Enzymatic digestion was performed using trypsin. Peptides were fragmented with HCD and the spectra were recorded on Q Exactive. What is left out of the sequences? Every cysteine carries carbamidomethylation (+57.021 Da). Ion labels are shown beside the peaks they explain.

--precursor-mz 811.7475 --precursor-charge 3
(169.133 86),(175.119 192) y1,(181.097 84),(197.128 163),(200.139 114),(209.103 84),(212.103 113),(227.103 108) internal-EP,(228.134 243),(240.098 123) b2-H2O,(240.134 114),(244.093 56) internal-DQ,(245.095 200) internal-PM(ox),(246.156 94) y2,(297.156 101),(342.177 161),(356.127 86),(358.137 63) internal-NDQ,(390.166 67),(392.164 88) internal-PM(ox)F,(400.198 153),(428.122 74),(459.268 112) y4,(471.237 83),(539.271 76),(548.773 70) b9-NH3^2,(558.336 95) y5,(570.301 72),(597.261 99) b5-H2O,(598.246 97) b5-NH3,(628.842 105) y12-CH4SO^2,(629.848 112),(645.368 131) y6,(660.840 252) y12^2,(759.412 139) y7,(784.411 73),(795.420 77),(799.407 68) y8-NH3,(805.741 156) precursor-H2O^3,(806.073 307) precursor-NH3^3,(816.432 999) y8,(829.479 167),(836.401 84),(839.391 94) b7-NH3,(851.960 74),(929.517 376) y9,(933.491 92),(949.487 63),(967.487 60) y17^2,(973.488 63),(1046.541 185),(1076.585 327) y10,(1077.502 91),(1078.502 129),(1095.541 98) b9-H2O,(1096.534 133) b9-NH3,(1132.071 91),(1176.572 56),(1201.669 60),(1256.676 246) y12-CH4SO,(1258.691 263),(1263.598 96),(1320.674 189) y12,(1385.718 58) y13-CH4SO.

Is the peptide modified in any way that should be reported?
Yes, modified as follows: oxidation on M11.

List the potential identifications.
#1 QEKNDQLKEPM(ox)FLGNSVNVAR (0.99)

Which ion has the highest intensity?
At m/z 816.432: y8, corresponding to the last 8 residues (GNSVNVAR), charge 1+.

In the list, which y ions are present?
y1, y2, y4, y5, y6, y7, y8, y9, y10, y12 and y17.

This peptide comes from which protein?
ribonucleoside-diphosphate reductase (nrdB, B6EN44), residues 8 to 28.

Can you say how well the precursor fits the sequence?
From the calculated m/z, 811.7445, an error of +3.6 ppm follows.